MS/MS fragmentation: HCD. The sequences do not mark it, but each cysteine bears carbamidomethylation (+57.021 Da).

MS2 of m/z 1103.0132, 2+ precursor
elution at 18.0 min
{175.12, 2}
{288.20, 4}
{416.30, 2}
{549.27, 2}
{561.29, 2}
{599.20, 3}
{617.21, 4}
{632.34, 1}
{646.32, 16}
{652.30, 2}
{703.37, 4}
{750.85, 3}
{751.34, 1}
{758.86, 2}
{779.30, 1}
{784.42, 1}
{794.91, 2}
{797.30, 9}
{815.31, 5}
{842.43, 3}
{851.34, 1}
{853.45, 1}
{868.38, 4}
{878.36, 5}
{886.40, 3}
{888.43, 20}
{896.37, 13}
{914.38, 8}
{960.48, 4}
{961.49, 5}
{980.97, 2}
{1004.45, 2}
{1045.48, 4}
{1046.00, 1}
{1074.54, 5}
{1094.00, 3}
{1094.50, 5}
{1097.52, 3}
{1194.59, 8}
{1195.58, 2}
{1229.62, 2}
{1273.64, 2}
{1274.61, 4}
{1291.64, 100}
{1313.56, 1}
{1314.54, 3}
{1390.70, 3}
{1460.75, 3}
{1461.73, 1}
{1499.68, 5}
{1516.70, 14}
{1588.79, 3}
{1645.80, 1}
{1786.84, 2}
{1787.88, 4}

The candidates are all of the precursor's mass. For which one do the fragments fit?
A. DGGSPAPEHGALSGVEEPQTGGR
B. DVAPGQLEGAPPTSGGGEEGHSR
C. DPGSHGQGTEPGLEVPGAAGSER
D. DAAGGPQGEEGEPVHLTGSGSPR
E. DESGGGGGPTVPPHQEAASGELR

E, peptide DESGGGGGPTVPPHQEAASGELR. The b and y ions that match come to 3 for A, 2 for B, 2 for C, 2 for D and 19 for E.

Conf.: 99%
Fragment annotation: 1291.64: y12 | 646.32: y12^2+ | 896.37: b11-H2O | 797.30: b10-H2O | 1194.59: y11 | 914.38: b11 | 1094.50: parent-NH3^2+ | 815.31: b10 | 288.20: y2 | 1045.48: y22^2+ | 617.21: b8 | 1274.61: y12-NH3 | 960.48: y9 | 703.37: y7 | 1097.52: y10 | 1390.70: y13 | 599.20: b8-H2O | 1094.00: parent-H2O^2+ | 1588.79: y15 | 1273.64: y12-H2O | 175.12: y1 | 980.97: y21^2+ | 794.91: y15^2+ | 561.29: y5 | 632.34: y6 | 1645.80: y16